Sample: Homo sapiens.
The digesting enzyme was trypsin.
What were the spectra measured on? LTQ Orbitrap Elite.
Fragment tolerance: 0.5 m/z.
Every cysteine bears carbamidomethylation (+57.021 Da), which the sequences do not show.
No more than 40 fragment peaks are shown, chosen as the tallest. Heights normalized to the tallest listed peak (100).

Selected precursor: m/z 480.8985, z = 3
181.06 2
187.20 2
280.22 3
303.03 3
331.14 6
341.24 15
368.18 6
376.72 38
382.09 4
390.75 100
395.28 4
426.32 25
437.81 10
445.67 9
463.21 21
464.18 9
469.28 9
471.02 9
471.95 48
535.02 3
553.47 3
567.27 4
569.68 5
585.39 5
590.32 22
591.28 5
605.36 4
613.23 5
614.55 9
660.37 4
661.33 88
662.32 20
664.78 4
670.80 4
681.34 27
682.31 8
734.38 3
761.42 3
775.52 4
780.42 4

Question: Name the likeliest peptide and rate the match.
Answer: HIMGQNVADYMR[+6.0201]
Probability: 0.99
Also possible: none

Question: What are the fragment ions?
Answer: {"181.06": "y1", "331.14": "y5++", "341.24": "b6++", "390.75": "b7++", "426.32": "b8++", "437.81": "y7++", "567.27": "b5", "590.32": "y4", "591.28": "y4 iso1", "661.33": "y5", "662.32": "y5 iso1", "681.34": "b6", "682.31": "b6 iso1", "780.42": "b7"}

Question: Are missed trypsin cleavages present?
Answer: No site was missed.

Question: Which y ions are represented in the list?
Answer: y1, y4, y5 and y7.

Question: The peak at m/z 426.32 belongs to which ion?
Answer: The peak at m/z 426.32 is assigned to b8++, which represents the first 8 residues (HIMGQNVA), charge 2+.

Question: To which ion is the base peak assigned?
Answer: Identity of m/z 390.75: b7++ - the first 7 residues (HIMGQNV), charge 2+.